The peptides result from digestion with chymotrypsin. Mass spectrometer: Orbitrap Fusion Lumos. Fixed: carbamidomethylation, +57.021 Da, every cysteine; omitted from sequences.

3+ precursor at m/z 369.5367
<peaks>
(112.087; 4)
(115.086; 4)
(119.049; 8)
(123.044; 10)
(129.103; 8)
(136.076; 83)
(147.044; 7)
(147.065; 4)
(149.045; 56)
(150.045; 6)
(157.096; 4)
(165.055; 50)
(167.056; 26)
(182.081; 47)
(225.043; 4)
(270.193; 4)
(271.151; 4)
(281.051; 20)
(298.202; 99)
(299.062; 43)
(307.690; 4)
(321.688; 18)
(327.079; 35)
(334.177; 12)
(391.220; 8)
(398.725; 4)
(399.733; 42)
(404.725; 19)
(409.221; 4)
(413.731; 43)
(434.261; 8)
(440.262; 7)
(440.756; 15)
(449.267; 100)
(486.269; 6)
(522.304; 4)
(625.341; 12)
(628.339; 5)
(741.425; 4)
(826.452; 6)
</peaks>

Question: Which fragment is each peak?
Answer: 182.08: y1, 270.19: b2, 486.27: b4, 321.69: b5++, 826.45: b7, 413.73: b7++, 625.34: b5-NH3, 404.73: b7-H2O++, 440.26: int(RPSV), 112.09: immonium R-NH3, 136.08: immonium Y

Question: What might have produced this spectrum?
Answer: {"RISERPSVY": 0.99}

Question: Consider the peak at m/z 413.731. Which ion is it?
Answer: At m/z 413.731: b7++, corresponding to the first 7 residues (RISERPS), charge 2+.

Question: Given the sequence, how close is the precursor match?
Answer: Calculation gives m/z 369.5366, hence an error of +0.2 ppm.

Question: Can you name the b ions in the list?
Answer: b2, b4, b5 and b7.

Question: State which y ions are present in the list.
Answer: y1.